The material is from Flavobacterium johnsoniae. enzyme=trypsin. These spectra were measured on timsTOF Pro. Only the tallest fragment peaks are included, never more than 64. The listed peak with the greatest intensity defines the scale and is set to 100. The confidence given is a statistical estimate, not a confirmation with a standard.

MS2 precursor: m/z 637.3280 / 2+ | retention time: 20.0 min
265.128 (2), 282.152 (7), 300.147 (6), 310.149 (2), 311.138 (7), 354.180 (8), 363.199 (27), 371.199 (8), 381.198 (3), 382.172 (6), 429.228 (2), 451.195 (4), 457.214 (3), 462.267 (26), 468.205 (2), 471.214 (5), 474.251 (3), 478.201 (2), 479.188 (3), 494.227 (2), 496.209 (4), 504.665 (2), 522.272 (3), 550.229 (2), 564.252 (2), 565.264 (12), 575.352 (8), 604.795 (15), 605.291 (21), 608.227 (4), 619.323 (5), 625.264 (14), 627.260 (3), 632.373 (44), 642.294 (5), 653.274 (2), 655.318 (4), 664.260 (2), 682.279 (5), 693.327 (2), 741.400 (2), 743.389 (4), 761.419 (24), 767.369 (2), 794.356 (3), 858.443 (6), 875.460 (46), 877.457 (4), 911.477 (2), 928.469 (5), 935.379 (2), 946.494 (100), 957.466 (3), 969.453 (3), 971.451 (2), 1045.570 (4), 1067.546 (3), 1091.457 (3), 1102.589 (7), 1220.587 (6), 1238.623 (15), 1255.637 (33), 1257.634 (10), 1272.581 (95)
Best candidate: GNGVANEGIVSTR
Assignment confidence: 0.99
Other candidates: nothing close
Modifications: none | Calculated mass: 1272.6422 Da | Mass error: -0.6 ppm | Matched intensity: 49% | Bonds covered: 9 of 12 | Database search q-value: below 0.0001 | Neutral mass: 1272.641 Da
Annotation:
mz,ion
363.199,y(3)
462.267,y(4)
575.352,y(5)
632.373,y(6)
761.419,y(7)
875.460,y(8)
946.494,y(9)
1045.570,y(10)
1102.589,y(11)
858.443,y(8)-NH3
429.228,y(8)-H2O^2
310.149,b(4)-H2O
311.138,b(4)-NH3
382.172,b(5)-NH3
496.209,b(6)-NH3
625.264,b(7)-NH3
682.279,b(8)-NH3